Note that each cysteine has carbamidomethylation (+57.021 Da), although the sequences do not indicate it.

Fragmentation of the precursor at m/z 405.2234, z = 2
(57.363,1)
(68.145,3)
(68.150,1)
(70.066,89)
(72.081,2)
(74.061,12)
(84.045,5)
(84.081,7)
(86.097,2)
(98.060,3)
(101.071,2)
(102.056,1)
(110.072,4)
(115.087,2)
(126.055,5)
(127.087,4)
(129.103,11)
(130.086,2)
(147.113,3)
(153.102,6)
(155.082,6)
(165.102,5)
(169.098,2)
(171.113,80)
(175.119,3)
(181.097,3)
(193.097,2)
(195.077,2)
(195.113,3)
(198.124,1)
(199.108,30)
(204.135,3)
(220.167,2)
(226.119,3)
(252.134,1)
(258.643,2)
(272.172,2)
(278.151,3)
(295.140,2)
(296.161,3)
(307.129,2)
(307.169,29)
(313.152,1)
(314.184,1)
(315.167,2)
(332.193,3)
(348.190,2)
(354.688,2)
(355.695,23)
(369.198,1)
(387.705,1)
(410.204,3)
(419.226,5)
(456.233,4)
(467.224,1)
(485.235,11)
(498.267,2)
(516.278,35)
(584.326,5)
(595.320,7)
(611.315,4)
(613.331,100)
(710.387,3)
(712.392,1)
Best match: PQKSHGR (favoured)
Fragment ions: 70.066 (Imm-P) | 84.045 (Imm-Q-NH3) | 84.081 (Imm-K-NH3) | 101.071 (Imm-Q) | 110.072 (Imm-H) | 175.119 (y1) | 198.124 (a2) | 226.119 (b2) | 369.198 (y3) | 456.233 (y4) | 584.326 (y5) | 712.392 (y6)

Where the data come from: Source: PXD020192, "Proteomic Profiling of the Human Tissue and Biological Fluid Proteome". Sample: Homo sapiens. Conditions of this sample: material: frontal cortex; clinical group: normal. Cleavage enzyme: trypsin. Instrument: Q Exactive HF; fragmentation: HCD.